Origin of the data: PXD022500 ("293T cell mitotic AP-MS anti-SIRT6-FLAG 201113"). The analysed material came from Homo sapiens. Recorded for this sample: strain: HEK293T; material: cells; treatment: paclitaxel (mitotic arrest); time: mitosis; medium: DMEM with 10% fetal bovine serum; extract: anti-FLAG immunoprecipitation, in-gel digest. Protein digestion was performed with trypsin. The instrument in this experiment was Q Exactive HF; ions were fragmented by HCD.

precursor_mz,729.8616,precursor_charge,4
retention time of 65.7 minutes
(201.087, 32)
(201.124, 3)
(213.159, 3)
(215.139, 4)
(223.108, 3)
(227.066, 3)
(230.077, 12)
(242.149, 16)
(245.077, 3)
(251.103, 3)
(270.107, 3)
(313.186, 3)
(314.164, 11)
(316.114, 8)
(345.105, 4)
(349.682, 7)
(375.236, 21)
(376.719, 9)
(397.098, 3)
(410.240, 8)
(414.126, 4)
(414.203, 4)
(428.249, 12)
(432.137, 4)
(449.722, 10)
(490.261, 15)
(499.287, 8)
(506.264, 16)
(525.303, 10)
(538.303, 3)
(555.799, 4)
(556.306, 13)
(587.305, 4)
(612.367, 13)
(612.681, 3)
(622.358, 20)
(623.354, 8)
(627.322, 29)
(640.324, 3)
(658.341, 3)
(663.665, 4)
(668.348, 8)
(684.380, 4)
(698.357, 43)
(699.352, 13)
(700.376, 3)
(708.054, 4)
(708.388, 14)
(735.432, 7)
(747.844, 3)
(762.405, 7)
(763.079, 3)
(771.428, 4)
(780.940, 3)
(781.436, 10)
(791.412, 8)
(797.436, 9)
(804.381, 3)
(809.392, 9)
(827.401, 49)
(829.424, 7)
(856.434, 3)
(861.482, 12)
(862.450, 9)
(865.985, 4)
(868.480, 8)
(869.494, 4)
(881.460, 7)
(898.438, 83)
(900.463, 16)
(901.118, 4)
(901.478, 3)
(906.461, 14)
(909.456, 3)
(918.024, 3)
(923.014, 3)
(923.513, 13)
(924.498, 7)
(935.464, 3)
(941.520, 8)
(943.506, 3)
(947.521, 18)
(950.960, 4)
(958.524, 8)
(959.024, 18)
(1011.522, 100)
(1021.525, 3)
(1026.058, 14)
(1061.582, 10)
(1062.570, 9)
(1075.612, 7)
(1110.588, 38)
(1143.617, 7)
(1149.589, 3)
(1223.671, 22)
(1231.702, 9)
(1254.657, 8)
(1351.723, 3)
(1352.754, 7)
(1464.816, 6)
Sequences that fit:
1) AEDNDSYASEIKELQLVLAEAHDSLR (confidence 99%)
Formula: C124H198N34O47 | Calculated mass: 2915.4149 Da | Explained intensity: 60% | Backbone bonds with an ion: 20 of 25 | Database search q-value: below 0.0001 | Species: Homo sapiens | Observed mass: 2915.417 Da | Stretches of unproven order: A1-E2, N4-D5, S9-E10, S24-R26
Assignments: b2+ = 201.087, internal-SL = 201.124, internal-LV = 213.159, internal-SY-CO = 223.108, internal-ED-H2O = 227.066, internal-DN = 230.077, internal-LQ = 242.149, internal-ED = 245.077, internal-SY = 251.103, y5++ = 314.164, b3+ = 316.114, internal-DND = 345.105, y6++ = 349.682, y3+ = 375.236, y7++ = 414.203, internal-DNDS = 432.137, y8++ = 449.722, y4+ = 490.261, internal-KELQ = 499.287, y9++ = 506.264, y10++ = 555.799, y5+ = 627.322, y18+++ = 684.380, y6+ = 698.357, y19+++ = 708.054, y20+++ = 762.405, y21+++ = 791.412, y14++ = 797.436, y7-H2O+ = 809.392, y7+ = 827.401, y15++ = 861.482, y8+ = 898.438, y16++ = 918.024, y9+ = 1011.522, y18++ = 1026.058, y19++ = 1061.582, y10+ = 1110.588, y11+ = 1223.671, y12+ = 1351.723, y13+ = 1464.816